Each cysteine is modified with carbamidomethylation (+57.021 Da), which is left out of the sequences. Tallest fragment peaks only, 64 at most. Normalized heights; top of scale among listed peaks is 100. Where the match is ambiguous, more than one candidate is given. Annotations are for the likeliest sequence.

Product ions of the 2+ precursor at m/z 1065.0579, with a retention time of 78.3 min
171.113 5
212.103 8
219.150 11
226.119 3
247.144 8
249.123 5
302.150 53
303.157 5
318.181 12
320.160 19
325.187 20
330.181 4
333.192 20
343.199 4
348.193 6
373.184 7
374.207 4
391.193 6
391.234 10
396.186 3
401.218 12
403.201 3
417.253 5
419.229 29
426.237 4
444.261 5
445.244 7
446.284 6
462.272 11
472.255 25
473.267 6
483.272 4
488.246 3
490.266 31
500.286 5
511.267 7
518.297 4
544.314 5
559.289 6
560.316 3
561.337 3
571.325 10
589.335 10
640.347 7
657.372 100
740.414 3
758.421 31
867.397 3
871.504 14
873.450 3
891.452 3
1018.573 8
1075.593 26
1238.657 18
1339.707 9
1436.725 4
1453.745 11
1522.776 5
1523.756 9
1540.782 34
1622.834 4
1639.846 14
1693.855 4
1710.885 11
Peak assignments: {"y2": 333.192, "y4": 560.316, "y5": 657.372, "y6": 758.421, "y7": 871.504, "y8": 1018.573, "y9": 1075.593, "y10": 1238.657, "y11": 1339.707, "y12": 1453.745, "y13": 1540.782, "y14": 1639.846, "y15": 1710.885, "b3": 320.160, "b4": 419.229, "b5": 490.266, "b6": 589.335, "b9": 891.452, "y5-17": 640.347, "y6-18": 740.414, "y12-17": 1436.725, "y13-18": 1522.776, "y13-17": 1523.756, "y14-17": 1622.834, "y15-17": 1693.855, "b3-18": 302.150, "b4-18": 401.218, "b5-18": 472.255, "b6-18": 571.325, "b9-18": 873.450, "a4": 391.234, "a5": 462.272, "a6": 561.337, "int(VA)": 171.113, "int(PN)": 212.103, "int(FV-28)": 219.150, "int(FV)": 247.144, "int(TF)": 249.123, "int(FVA)": 318.181, "int(PNL)": 325.187, "int(TFV-18)": 330.181, "int(TFV)": 348.193, "int(LTPN)": 426.237, "int(PNLW)": 511.267}
Match: ATFVAVSNTYGFLTPNLWK 99%
PTMs: none | Elemental formula: C102H149N23O27 | Calculated monoisotopic mass: 2128.0993 Da | Explained intensity: 87% | Backbone bonds with an ion: 14 of 18 | Protein: Small ribosomal subunit protein uS5 (BJF96_g712, A0A2J8FMG1) | Protein positions: 221-239 | Neutral mass: 2128.101 Da | Order not shown by the fragments: A1-F3, N16-L17, W18-K19

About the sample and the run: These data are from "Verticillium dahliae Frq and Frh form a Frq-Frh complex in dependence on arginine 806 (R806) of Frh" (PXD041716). The sample under study is from Verticillium dahliae JR2. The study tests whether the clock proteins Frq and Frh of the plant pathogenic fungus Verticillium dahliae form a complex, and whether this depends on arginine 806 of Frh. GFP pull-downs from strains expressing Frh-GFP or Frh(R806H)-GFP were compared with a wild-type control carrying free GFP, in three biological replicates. The sample: strain: JR2; material: mycelium; medium: simulated xylem medium (liquid); time: 2 days. The digest was prepared with trypsin. Spectra were recorded on Q Exactive HF using HCD fragmentation.